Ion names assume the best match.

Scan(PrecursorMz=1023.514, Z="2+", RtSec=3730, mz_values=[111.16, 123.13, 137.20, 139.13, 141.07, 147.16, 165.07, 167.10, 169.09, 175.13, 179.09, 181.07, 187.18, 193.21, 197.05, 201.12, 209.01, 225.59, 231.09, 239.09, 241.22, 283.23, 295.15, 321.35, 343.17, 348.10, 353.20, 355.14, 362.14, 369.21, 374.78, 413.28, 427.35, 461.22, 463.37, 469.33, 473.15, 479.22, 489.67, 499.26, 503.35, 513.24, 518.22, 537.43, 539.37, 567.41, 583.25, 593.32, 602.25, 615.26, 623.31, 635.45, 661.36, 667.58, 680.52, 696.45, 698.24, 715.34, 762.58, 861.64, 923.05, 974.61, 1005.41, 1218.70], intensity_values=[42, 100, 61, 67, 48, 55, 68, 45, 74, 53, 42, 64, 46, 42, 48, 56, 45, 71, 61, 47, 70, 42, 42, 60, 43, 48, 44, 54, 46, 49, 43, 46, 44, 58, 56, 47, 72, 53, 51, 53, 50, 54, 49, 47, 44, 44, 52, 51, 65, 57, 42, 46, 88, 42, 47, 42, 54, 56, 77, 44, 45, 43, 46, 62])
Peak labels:
| m/z | ion |
|---|---|
| 147.16 | y1 |
| 461.22 | y4 |
| 661.36 | y6 |
| 762.58 | y7 |
| 861.64 | y8 |
| 974.61 | y9 |
| 1218.70 | y11 |
| 231.09 | b2 |
| 473.15 | b4 |
| 602.25 | b5 |
| 715.34 | b6 |
Match: DDNQELLDELVTSLSQVK (high, 99%)
Mods: none; Calculated monoisotopic mass: 2045.0164 Da; Bond coverage: 11 of 17; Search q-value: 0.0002

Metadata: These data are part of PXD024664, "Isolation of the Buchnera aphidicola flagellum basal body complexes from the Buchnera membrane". Sample organism: Buchnera aphidicola str. APS (Acyrthosiphon pisum). Tests a procedure to isolate flagellum basal body complexes from the membrane of the aphid endosymbiont Buchnera aphidicola. Samples were taken at five successive purification steps (lysate, pH 10, first spin, third spin, final pellet) and analysed by proteomics to follow the enrichment of flagellum-related proteins. The sample: strain: APS (symbiont of Acyrthosiphon pisum); material: Buchnera cells isolated from pea aphids; host: Acyrthosiphon pisum line LSR1, 4th instar. For digestion, trypsin was used. The measurements were made on Orbitrap Fusion. Expect fragment mass errors of up to 0.5 m/z.